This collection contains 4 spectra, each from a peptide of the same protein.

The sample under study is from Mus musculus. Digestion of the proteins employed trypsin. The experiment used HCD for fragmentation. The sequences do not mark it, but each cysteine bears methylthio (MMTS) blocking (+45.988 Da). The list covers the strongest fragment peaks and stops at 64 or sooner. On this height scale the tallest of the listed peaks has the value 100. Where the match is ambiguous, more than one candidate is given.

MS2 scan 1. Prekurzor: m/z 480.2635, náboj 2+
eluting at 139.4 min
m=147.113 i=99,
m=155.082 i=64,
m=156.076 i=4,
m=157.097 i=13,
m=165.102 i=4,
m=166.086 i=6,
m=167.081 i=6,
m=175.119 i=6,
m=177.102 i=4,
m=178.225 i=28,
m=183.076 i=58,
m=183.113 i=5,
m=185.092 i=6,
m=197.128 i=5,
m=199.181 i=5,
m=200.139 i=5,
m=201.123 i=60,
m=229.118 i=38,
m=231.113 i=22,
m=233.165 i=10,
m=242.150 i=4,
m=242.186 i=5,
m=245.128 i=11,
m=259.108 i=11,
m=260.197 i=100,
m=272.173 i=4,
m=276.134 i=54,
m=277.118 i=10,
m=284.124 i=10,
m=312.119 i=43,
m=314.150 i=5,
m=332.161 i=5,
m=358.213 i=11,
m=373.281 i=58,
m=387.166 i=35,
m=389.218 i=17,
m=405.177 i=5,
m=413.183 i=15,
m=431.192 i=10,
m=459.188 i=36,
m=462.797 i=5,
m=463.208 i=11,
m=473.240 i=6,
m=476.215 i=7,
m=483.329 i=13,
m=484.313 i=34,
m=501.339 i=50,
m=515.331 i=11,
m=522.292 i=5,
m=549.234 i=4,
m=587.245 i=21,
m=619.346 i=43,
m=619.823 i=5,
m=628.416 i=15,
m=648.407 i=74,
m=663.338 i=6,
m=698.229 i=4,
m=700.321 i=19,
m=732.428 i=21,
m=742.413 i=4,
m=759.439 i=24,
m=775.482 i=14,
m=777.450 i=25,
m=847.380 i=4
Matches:
* [-17.0265]-QAEFQILK | 99%
Peak assignments: 147.11 is y1, 155.08 is a2, 183.08 is b2, 242.15 is int(QI), 242.19 is y2-H2O, 259.11 is int(EF-H2O), 260.20 is y2, 276.13 is int(FQ), 277.12 is int(EF), 284.12 is a3, 312.12 is b3, 373.28 is y3, 387.17 is int(EFQ-H2O), 389.22 is int(FQI), 405.18 is int(EFQ), 431.19 is a4, 459.19 is b4, 476.22 is int(AEFQ), 483.33 is y4-H2O, 484.31 is y4-NH3, 501.34 is y4, 587.25 is b5, 648.41 is y5, 759.44 is y6-H2O, 777.45 is y6

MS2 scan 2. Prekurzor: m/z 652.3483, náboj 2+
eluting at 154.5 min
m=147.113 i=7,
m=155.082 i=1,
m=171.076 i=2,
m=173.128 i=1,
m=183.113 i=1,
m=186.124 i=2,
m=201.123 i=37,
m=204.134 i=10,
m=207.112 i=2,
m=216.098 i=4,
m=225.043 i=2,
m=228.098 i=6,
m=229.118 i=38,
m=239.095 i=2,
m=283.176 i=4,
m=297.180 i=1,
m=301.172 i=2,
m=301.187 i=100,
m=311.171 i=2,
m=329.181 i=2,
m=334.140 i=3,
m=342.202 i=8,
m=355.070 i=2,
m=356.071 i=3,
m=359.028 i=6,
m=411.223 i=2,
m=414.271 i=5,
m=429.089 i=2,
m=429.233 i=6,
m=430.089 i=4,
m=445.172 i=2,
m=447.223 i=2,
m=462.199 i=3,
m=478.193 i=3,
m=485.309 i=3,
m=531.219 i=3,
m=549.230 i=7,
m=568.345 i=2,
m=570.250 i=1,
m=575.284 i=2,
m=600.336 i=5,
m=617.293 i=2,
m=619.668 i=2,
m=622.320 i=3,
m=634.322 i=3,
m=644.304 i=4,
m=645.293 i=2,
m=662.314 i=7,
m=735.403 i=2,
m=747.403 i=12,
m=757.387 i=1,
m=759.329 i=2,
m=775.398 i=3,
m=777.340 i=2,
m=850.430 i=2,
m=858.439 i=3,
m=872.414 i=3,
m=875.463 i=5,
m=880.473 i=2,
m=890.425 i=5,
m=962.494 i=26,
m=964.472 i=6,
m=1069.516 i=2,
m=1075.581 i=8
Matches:
* DLLSQFDAIPGK | 99%
Peak assignments: 147.11 is y1, 155.08 is int(PG), 186.12 is y2-H2O, 201.12 is a2, 204.13 is y2, 216.10 is int(SQ), 229.12 is b2, 283.18 is y3-H2O, 301.19 is y3, 311.17 is int(LSQ-H2O), 329.18 is int(LSQ), 334.14 is int(FDA), 342.20 is b3, 411.22 is b4-H2O, 414.27 is y4, 429.23 is b4, 447.22 is int(FDAI), 462.20 is int(QFDA), 478.19 is int(SQFD), 485.31 is y5, 600.34 is y6, 747.40 is y7, 858.44 is y8-NH3, 872.41 is b8-H2O, 875.46 is y8, 890.43 is b8, 962.49 is y9, 1075.58 is y10

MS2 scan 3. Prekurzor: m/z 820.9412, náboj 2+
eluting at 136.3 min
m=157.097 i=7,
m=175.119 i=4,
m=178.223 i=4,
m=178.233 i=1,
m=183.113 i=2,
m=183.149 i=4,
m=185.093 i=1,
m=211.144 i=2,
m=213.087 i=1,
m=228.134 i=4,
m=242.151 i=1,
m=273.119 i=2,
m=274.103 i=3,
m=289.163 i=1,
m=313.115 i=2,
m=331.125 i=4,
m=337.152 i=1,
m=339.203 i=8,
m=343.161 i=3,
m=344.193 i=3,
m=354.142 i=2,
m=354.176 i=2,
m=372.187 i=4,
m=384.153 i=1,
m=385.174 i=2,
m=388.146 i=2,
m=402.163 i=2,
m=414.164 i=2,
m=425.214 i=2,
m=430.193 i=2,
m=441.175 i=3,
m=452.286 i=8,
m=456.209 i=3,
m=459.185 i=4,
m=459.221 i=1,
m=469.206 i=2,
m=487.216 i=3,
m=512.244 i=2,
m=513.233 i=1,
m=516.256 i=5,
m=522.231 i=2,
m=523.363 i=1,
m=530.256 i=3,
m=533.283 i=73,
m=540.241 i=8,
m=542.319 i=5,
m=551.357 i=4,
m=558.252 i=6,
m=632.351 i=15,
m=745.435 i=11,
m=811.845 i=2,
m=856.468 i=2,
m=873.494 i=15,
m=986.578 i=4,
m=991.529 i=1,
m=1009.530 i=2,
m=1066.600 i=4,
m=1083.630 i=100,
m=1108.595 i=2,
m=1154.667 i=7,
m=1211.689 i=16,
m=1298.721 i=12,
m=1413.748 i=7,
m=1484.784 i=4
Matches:
* GVADSGAPIQLVPFNR | 99%
Peak assignments: 157.10 is b2, 175.12 is y1, 183.15 is int(PI-CO), 211.14 is int(PI), 228.13 is b3, 242.15 is int(IQ), 274.10 is int(ADS), 289.16 is y2, 331.13 is int(ADSG), 339.20 is int(PIQ), 343.16 is b4, 430.19 is b5, 452.29 is int(PIQL), 459.22 is a6, 469.21 is b6-H2O, 487.22 is b6, 516.26 is y4-NH3, 530.26 is a7, 533.28 is y4, 540.24 is b7-H2O, 542.32 is y9++, 551.36 is int(PIQLV), 558.25 is b7, 632.35 is y5, 745.44 is y6, 856.47 is y7-NH3, 873.49 is y7, 986.58 is y8, 991.53 is b11-H2O, 1009.53 is b11, 1066.60 is y9-NH3, 1083.63 is y9, 1108.60 is b12, 1154.67 is y10, 1211.69 is y11, 1298.72 is y12, 1413.75 is y13, 1484.78 is y14

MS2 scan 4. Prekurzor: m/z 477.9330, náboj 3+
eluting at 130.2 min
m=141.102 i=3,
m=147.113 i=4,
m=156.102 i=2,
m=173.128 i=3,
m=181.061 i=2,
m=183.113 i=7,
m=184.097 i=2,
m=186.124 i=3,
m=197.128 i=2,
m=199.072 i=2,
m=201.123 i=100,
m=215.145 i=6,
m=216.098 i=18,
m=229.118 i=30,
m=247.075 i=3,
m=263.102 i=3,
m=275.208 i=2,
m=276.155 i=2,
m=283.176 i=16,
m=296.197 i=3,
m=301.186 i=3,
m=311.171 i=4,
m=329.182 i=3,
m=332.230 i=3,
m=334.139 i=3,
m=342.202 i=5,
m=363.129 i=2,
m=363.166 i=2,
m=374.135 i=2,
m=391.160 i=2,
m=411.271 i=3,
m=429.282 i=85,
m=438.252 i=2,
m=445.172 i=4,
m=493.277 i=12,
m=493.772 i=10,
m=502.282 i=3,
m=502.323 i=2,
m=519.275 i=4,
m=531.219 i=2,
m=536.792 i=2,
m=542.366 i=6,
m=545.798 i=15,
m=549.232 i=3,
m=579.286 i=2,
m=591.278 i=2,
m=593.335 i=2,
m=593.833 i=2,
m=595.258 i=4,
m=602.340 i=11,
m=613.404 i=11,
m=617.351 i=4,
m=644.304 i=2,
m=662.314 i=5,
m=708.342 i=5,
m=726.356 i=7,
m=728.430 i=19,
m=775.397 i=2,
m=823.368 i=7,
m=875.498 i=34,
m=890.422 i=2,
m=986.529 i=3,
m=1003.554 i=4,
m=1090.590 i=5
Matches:
* DLLSQFDAIPGKK | 99%
Peak assignments: 147.11 is y1, 186.12 is int(GK), 201.12 is a2, 215.15 is y4++, 216.10 is int(SQ), 229.12 is b2, 263.10 is int(FD), 275.21 is y2, 283.18 is int(PGK), 311.17 is int(LSQ-H2O), 329.18 is int(LSQ), 332.23 is y3, 334.14 is int(FDA), 342.20 is b3, 363.17 is int(SQF), 391.16 is int(QFD), 411.27 is y4-H2O, 429.28 is y4, 438.25 is y8++, 493.28 is y9-H2O++, 493.77 is y9-NH3++, 502.28 is y9++, 536.79 is y10-H2O++, 542.37 is y5, 545.80 is y10++, 593.34 is y11-H2O++, 593.83 is y11-H2O++ 13C, 602.34 is y11++, 613.40 is y6, 728.43 is y7, 875.50 is y8, 890.42 is b8, 986.53 is y9-NH3, 1003.55 is y9, 1090.59 is y10

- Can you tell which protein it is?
  MORC family CW-type zinc finger protein 4 (Morc4, Q8BMD7).

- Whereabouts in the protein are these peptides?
  DLLSQFDAIPGK (202-213), DLLSQFDAIPGKK (202-214), GVADSGAPIQLVPFNR (694-709), QAEFQILK (827-834).

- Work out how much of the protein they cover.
  Together they cover 37 out of 928 residues (4%).